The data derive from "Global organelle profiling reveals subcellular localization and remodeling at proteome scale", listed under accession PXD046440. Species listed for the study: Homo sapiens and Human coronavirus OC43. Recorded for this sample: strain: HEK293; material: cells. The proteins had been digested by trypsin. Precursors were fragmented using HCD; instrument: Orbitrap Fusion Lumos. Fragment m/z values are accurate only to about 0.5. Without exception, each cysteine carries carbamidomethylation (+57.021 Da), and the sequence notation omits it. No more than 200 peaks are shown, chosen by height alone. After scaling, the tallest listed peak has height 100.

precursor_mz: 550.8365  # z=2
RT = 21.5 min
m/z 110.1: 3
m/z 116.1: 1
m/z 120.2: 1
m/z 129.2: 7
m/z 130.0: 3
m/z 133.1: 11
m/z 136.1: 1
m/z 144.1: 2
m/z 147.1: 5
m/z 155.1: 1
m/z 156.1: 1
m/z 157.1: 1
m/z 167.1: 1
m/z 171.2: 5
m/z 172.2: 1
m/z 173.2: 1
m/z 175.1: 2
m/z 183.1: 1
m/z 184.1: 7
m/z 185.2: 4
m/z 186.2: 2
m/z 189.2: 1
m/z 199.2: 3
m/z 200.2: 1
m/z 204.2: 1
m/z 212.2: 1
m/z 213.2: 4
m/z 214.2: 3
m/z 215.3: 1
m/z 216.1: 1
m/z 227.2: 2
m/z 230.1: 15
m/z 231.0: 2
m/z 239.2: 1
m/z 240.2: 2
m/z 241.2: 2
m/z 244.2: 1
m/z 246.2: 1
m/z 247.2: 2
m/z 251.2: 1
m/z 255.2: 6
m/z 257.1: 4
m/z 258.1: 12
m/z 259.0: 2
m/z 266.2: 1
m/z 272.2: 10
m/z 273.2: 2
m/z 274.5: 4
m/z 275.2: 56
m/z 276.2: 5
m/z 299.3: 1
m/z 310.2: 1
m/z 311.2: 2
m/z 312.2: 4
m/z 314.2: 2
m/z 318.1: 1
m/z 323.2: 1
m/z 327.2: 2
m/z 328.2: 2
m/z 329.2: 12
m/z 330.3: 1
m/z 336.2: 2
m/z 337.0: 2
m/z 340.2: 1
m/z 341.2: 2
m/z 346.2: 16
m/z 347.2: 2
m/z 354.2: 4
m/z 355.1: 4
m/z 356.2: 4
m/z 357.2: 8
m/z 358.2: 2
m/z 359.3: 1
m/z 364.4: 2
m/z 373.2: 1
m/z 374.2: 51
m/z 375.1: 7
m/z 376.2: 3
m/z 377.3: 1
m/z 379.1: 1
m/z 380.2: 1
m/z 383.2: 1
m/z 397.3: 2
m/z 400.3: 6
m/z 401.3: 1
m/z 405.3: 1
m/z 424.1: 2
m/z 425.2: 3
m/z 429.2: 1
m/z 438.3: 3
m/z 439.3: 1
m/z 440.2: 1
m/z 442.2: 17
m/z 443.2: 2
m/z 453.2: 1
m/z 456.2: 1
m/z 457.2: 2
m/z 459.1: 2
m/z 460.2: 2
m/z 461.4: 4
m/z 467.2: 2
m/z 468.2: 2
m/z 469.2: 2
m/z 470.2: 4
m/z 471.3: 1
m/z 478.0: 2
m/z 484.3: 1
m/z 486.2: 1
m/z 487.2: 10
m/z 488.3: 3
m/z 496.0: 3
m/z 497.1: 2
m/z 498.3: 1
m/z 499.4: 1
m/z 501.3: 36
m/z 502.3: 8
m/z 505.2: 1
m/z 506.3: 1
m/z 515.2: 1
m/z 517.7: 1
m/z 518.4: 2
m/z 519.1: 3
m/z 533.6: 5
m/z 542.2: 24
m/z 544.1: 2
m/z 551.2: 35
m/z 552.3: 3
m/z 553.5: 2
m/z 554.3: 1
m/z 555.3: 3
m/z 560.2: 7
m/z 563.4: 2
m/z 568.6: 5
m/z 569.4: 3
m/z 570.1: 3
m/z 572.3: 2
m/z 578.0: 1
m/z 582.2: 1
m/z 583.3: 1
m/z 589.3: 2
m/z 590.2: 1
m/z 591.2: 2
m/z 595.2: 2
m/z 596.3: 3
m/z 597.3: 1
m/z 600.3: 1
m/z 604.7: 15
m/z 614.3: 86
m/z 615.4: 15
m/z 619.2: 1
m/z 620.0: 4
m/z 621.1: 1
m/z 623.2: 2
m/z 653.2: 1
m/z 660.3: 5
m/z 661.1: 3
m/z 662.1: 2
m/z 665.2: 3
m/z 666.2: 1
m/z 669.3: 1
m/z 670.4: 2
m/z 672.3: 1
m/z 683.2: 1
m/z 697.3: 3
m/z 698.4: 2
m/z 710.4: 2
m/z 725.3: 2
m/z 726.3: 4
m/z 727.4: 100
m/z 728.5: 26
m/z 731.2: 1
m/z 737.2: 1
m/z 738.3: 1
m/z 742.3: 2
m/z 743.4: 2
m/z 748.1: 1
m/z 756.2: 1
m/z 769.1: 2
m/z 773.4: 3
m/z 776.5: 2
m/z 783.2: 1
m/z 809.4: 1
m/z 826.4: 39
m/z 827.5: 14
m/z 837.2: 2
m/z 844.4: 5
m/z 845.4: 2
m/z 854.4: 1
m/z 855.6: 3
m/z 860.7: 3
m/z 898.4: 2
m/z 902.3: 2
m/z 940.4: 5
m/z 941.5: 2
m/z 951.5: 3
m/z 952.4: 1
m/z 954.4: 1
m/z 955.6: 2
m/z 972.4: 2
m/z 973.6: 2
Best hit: QKTELLLQK [0.95]
Mods: none
Molecular formula: C49H89N13O15
Calculated monoisotopic mass: 1099.6601 Da
Mass error: -1.5 ppm
Matched intensity: 30%
Source protein: Centrosomal protein of 152 kDa (CEP152, O94986)
Order not fixed by the main ion series: Q1-K2, T3-E4
Matched peaks: y1 147.1; b2-NH3 240.2; y2-NH3 258.1; y2 275.2; b6 2+ 357.2; b4-NH3 470.2; b4-NH3 M+1 471.3; b4 487.2; b4 M+1 488.3; y4 501.3; y4 M+1 502.3; y5 614.3; y5 M+1 615.4; b7 826.4; b7 M+1 827.5; y7 844.4; y7 M+1 845.4